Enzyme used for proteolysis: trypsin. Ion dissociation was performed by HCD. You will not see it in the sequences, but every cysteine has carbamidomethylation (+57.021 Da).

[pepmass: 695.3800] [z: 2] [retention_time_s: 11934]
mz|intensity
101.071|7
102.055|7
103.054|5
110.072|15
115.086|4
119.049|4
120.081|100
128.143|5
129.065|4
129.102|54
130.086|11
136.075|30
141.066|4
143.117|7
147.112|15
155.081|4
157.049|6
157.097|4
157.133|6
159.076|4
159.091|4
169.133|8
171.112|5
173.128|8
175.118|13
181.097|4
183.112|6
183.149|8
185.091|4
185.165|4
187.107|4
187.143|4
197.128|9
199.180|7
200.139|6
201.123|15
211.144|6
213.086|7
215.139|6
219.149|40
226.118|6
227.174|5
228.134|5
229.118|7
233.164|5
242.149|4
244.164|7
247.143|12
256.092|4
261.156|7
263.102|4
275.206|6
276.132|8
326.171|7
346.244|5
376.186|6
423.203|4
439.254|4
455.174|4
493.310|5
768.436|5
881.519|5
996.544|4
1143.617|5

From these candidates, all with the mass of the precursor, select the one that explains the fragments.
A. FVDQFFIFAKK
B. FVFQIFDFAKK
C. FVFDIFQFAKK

Final answer: C, FVFDIFQFAKK. Count the b and y ions that match: 6 for A, 7 for B and 9 for C.

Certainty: very high, 99%
Fragment assignments: {"101.071": "imm(Q)", "120.081": "imm(F)", "129.102": "y1-H2O+", "130.086": "y1-NH3+", "147.112": "y1+", "219.149": "a2+", "247.143": "b2+", "275.206": "y2+", "346.244": "y3+", "376.186": "FDI internal", "423.203": "FQF internal", "493.310": "y4+", "768.436": "y6+", "881.519": "y7+", "996.544": "y8+", "1143.617": "y9+"}